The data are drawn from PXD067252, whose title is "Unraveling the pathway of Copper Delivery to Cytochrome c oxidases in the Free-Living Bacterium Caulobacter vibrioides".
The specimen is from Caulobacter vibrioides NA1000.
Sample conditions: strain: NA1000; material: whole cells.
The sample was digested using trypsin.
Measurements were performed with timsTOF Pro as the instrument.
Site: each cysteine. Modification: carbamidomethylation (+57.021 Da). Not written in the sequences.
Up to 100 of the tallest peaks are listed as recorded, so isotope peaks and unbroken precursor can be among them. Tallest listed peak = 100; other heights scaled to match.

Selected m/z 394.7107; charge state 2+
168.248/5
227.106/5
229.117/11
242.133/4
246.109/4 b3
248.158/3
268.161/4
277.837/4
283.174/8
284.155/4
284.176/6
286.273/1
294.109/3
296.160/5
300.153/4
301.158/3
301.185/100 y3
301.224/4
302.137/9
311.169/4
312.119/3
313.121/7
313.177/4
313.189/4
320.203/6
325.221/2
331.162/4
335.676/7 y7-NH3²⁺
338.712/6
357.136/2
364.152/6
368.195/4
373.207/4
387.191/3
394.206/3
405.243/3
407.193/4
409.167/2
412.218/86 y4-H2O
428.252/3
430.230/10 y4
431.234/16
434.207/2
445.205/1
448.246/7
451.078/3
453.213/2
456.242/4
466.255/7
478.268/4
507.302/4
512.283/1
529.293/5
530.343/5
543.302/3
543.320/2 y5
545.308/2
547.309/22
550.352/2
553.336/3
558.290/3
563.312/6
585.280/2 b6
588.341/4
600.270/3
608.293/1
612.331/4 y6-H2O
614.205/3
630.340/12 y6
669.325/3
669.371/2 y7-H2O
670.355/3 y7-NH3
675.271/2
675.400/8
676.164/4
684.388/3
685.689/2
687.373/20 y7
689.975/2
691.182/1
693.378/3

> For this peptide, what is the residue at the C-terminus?
The residue is lysine (K).

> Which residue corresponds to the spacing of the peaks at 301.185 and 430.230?
The gap equals 129.045 and corresponds to glutamate (E), which has a residue mass of 129.043.

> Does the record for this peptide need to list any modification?
No, none to report.

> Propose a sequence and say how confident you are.
TGSIEPGK, probability 0.99

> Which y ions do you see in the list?
y3, y4, y5, y6 and y7.

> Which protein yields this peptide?
Imidazolonepropionase related amidohydrolase (CCNA_02050, A0A0H3C824), residues 429 to 436.

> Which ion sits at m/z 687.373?
The peak at m/z 687.373 is y7: the last 7 residues (GSIEPGK), charge 1+.